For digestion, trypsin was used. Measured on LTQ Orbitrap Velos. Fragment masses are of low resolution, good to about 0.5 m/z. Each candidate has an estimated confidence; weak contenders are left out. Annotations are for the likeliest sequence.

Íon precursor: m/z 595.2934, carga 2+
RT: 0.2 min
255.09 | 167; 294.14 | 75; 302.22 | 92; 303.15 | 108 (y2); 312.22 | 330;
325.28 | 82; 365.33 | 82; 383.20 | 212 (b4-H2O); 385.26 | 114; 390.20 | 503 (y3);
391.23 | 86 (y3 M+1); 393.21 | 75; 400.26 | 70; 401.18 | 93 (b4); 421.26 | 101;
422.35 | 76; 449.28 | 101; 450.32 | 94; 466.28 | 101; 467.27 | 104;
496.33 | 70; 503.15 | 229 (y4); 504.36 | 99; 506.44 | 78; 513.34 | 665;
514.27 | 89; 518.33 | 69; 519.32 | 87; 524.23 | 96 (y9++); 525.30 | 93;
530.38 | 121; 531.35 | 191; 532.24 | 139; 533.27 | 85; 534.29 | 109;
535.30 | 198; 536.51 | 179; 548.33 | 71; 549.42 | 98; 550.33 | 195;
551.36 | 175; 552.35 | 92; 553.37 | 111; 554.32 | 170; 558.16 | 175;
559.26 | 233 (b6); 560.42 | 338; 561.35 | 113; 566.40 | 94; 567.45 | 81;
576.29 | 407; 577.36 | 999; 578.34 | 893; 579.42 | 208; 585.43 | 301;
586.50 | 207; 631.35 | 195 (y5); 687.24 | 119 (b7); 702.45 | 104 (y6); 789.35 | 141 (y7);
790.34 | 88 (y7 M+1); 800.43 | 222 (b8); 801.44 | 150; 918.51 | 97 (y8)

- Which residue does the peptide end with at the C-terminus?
  R = arginine.

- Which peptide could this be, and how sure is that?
  AAEESAQISQR
ID confidence: 99%
Could also be: n/a

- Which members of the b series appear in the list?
  b4, b6, b7 and b8.

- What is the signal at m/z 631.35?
  m/z 631.35 is due to y5, that is, the last 5 residues (QISQR), charge 1+.

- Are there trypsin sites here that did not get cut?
  None.

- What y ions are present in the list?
  y2, y3, y4, y5, y6, y7, y8 and y9.